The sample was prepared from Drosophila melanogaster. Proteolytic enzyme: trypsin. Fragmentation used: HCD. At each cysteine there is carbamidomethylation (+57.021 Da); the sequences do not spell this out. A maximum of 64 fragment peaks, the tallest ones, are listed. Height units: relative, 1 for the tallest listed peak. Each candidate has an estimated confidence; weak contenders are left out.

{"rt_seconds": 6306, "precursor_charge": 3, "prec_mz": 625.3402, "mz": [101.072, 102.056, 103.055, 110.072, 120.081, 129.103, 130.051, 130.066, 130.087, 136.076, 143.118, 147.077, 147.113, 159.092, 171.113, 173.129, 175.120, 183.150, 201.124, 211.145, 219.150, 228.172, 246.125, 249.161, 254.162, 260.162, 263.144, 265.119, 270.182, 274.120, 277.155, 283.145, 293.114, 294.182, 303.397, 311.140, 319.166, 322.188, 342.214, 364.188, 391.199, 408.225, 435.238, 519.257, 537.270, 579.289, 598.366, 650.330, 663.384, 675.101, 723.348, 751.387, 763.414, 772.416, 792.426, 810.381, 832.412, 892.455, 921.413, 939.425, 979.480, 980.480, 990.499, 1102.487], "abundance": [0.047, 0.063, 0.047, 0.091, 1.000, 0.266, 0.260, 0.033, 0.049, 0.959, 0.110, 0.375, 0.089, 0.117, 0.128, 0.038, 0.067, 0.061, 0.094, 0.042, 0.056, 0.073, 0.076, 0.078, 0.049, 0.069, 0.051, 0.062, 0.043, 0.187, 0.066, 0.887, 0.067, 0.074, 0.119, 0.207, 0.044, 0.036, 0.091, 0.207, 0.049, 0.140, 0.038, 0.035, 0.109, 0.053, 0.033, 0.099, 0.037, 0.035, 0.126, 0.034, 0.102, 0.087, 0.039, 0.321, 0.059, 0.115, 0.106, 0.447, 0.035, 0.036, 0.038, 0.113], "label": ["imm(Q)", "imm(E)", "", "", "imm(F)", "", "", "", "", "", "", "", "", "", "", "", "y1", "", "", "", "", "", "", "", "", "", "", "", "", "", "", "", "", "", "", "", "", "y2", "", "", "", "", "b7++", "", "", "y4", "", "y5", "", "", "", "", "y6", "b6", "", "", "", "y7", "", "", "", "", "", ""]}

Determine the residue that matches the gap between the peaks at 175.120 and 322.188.
The difference is 147.068, which corresponds to phenylalanine (F), residue mass 147.068.

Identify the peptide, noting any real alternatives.
1. KRVVCEPLELAQEFR (secure)
Further peaks fit a co-eluting peptide: FYESWENFK, charge 2, m/z 625.28; its peaks: 147.113 is y1 | 294.182 is y2 | 311.140 is b2 | 408.225 is y3 | 537.270 is y4 | 723.348 is y5 | 810.381 is y6 | 939.425 is y7 | 1102.487 is y8